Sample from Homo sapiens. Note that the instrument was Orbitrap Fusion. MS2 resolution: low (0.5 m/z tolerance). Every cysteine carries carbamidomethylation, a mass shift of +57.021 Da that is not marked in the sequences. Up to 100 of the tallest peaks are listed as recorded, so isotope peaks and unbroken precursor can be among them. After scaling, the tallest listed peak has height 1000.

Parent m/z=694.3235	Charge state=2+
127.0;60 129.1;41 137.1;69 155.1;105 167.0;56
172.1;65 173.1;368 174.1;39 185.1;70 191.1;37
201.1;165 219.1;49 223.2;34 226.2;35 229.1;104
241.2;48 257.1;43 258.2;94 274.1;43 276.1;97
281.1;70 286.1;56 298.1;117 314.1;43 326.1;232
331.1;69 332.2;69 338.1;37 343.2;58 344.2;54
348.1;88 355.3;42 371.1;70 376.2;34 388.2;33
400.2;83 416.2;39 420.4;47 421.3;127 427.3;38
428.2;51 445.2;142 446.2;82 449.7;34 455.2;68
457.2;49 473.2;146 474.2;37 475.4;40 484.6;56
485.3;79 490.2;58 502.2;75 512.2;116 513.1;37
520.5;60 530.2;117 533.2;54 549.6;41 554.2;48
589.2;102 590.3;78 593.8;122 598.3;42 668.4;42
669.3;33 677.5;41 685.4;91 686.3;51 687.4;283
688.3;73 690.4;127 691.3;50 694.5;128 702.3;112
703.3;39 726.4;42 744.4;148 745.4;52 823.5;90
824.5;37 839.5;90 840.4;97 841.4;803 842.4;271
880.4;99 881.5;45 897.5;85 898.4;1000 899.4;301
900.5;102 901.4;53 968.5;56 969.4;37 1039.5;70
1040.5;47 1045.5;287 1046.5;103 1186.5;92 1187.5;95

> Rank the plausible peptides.
GGGGNFGPGPGSNFR(+10)
Assignment confidence: 99%

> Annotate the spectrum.
155.1	b(3)-NH3
172.1	b(3)
185.1	y(1)
201.1	a(4)
229.1	b(4)
326.1	b(5)-NH3
332.2	y(2)
343.2	b(5)
421.3	y(8)++
428.2	y(3)-H2O
473.2	b(6)-NH3
474.2	b(6)-NH3 iso1
490.2	b(6)
530.2	b(7)-NH3
533.2	y(4)
590.3	y(5)
685.4	p-H2O++
687.4	y(6)
688.3	y(6) iso1
726.4	y(7)-H2O
744.4	y(7)
745.4	y(7) iso1
823.5	y(8)-H2O
824.5	y(8)-H2O iso1
841.4	y(8)
842.4	y(8) iso1
880.4	y(9)-H2O
898.4	y(9)
899.4	y(9) iso1
1039.5	b(13)-NH3
1040.5	b(13)-NH3 iso1
1045.5	y(10)
1046.5	y(10) iso1
1186.5	b(14)-NH3

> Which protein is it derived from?
Heterogeneous nuclear ribonucleoproteins A2/B1 (HNRNPA2B1, P22626), residues 214 to 228.

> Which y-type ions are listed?
y1, y2, y4, y5, y6, y7, y8, y9 and y10.